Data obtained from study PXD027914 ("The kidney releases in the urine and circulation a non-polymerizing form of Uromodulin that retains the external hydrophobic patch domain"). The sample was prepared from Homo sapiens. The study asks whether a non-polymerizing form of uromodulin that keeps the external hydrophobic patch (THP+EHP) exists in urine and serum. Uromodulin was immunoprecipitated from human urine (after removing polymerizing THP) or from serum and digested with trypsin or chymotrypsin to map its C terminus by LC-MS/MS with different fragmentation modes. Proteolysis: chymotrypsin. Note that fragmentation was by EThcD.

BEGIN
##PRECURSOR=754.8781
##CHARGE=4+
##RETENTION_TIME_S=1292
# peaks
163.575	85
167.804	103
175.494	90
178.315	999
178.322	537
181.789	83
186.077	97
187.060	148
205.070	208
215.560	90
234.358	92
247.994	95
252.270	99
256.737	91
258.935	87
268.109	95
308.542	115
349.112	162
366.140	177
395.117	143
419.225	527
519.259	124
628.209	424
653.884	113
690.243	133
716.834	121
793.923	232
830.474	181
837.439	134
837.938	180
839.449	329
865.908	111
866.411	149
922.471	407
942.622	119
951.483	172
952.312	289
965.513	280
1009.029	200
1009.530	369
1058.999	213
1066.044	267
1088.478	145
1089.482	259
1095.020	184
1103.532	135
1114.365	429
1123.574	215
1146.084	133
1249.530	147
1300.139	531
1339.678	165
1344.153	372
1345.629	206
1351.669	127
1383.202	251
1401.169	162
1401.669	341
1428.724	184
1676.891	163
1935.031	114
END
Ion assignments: [(1351.669, "y_26++"), (1088.478, "z_10"), (865.908, "z_16++"), (1058.999, "z_20++"), (1300.139, "z_25++"), (1401.169, "z_27++"), (419.225, "c_4"), (830.474, "c_8"), (793.923, "c_16++"), (837.439, "c_17++"), (965.513, "c_19++"), (1009.029, "c_20++"), (1066.044, "c_21++"), (1339.678, "c_26++"), (1383.202, "c_27++"), (922.471, "c_27+++"), (951.483, "c_28+++"), (1089.482, "z_10+H"), (1345.629, "z_12+H"), (837.938, "c_17++ M+1"), (866.411, "z_16++ M+1"), (1009.530, "c_20++ M+1"), (1401.669, "z_27++ M+1")]
Putative peptide: KADSSPVKAGVETTTPSKQSNNKYAASSY (99%)
Modified residues: none
Monoisotopic mass: 3015.4785 Da
Matched intensity: 43%
Precursor neutral mass: 3015.483 Da